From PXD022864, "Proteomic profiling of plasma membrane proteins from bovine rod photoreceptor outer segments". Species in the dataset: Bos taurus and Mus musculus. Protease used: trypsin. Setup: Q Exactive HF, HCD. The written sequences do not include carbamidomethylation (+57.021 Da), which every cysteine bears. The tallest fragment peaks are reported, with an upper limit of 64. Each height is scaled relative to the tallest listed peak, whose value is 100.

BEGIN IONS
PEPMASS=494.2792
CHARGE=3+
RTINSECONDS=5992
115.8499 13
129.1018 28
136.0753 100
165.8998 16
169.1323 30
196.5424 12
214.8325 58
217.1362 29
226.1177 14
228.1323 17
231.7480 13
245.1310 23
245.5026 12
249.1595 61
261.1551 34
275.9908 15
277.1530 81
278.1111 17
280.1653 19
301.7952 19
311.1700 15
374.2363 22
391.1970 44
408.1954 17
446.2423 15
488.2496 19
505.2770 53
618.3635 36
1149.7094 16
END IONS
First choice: IYNPVIYIMLNK
Assignment confidence: 99%
Mods: none | Chemical formula: C71H113N15O17S | Theoretical neutral mass: 1479.8160 Da | Mass error: -0.1 ppm | Bonds covered: 7 of 11 | Protein match: Rhodopsin (Rho, P15409) | Taxon: Mus musculus | Neutral mass: 1479.816 Da | Residues the ladder does not order: I1-Y2, V5-Y7, N11-K12
Ions assigned:
136.0753,imm Y
277.1530,b2
249.1595,a2
505.2770,y4
391.1970,b3
618.3635,y5
261.1551,y2
217.1362,internal IM-CO
129.1018,y1-H2O
245.1310,internal IM
374.2363,y3
488.2496,b4
408.1954,internal YIM
228.1323,internal LN
278.1111,internal YN
311.1700,internal NPV